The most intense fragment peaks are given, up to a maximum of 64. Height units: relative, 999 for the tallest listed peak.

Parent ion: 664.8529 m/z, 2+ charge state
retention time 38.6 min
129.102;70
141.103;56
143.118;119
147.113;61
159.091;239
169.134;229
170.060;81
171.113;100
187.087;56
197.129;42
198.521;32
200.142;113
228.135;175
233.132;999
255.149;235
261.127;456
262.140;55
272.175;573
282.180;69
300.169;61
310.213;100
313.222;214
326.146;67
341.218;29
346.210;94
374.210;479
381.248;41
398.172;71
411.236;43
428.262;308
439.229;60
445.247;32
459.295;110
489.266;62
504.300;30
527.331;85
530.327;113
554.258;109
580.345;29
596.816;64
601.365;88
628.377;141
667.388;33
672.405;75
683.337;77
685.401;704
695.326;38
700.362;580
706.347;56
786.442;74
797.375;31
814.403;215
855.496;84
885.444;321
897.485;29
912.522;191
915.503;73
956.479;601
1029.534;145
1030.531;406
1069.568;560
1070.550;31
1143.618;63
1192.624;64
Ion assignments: y1 147.113, y3 346.210, y4 459.295, y5 530.327, y6 601.365, y7 672.405, y8 786.442, y10 1029.534, b2 300.169, y1-H2O 129.102, y2-H2O 200.142, y9-NH3 897.485, a2 272.175, Imm-W 159.091
Proposed sequence: WIDQNAAALQAK
Probability: 98%
Not ruled out: none close
Monoisotopic mass: 1327.6884 Da | Precursor mass error: +2.1 ppm | Intensity explained: 17% | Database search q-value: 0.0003 | Species: Sordaria macrospora | Precursor neutral mass: 1327.691 Da | Specificity: one end was not made by the enzyme | Order taken from the database: W1-I2, D3-Q4, Q10-A11

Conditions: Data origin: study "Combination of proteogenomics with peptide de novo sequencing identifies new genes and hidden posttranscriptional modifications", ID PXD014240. The sample was taken from Sordaria macrospora. Recorded for this sample: strain: R19027 (wild type); genotype: wild type; genome: PRJNA391581; material: mycelium; time: 7 days; medium: BMM liquid medium; method: trypsin digestion, pH 8. Digested with trypsin.